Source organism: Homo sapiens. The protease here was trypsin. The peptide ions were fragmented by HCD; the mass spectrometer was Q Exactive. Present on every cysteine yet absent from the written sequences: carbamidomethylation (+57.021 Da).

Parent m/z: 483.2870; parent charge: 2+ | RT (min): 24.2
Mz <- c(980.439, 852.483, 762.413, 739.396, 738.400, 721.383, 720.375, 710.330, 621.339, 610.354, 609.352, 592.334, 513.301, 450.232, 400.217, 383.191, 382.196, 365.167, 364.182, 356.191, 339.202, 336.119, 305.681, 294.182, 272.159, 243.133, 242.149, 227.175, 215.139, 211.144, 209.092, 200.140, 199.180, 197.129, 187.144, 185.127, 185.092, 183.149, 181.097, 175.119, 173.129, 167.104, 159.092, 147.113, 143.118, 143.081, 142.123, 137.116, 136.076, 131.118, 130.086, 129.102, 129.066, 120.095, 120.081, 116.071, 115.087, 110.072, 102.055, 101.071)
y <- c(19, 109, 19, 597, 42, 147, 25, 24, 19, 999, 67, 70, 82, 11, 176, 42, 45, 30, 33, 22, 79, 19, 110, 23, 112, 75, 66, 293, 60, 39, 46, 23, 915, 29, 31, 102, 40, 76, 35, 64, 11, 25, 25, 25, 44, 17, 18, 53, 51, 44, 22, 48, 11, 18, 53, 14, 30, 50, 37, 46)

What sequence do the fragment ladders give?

Taking the precursor at m/z 483.2870 with its charge of 2+, we get a neutral mass of 964.559 Da.

In the y series, reading runs from the C-terminus and begins at water plus a proton (19.018):
y1 185.127: +166.109 = R(+10.01)
y2 272.159: +87.032 = S
y3 400.217: +128.058 = Q
y4 513.301: +113.084 = L/I
y5 610.354: +97.053 = P
y6 739.396: +129.042 = E
y7 852.483: +113.087 = L/I
MH+ minus the last y ion: 113.08 = L/I

The peptide comes out as IIEPIQSR(+10), calculated mass 964.558 Da. The masses do not tell L from I, so that choice is not read from the ladders.

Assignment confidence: 0.99
Peak annotations:
185.127 → y_1
272.159 → y_2
400.217 → y_3
513.301 → y_4
610.354 → y_5
305.681 → y_5 2+
739.396 → y_6
852.483 → y_7
227.175 → b_2
383.191 → y_3-NH3
721.383 → y_6-H2O
199.180 → a_2
183.149 → internal-PI-CO
211.144 → internal-PI
215.139 → internal-IE-CO
242.149 → internal-IQ
243.133 → internal-IE
339.202 → internal-PIQ
101.071 → immonium Q
102.055 → immonium E